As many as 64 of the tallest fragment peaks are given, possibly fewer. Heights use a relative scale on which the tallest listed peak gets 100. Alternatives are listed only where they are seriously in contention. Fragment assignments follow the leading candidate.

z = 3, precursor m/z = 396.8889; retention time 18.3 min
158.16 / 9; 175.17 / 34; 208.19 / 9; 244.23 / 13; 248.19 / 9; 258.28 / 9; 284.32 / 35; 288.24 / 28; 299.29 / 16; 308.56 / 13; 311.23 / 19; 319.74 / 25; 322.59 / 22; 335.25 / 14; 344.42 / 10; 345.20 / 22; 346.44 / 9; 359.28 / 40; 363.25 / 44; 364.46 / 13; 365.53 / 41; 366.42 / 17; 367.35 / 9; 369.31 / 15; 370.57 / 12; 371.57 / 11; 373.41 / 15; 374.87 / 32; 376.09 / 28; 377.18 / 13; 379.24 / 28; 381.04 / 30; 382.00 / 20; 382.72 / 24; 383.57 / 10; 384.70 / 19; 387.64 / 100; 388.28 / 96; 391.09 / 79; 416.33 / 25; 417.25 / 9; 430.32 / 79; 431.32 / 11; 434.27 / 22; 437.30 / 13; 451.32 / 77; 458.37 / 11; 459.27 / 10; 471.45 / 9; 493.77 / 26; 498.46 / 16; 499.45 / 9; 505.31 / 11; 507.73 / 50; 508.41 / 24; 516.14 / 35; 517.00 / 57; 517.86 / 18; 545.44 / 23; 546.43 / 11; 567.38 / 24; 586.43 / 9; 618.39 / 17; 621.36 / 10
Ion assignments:
y1+: 175.17
y2+: 288.24
y3+: 416.33
y4+: 545.44
b1+: 359.28
b4++: 387.64
b5++: 451.32
b6++: 507.73
y1-NH3+: 158.16
precursor-H2O+++: 391.09
y3+ isotope: 417.25
y4+ isotope: 546.43
Leading candidate: [+229.1629]-EEREQIR [tentative, 45%]; [+229.1629]-REEEQLR [speculative, 15%]
More than one peptide fits the precursor and some of the fragments.
Measured neutral mass: 1187.645 Da

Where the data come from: Sample organism: Homo sapiens. Cleaved with trypsin. Spectra were recorded on Orbitrap Fusion Lumos using CID fragmentation. MS2 resolution: low (0.5 m/z tolerance).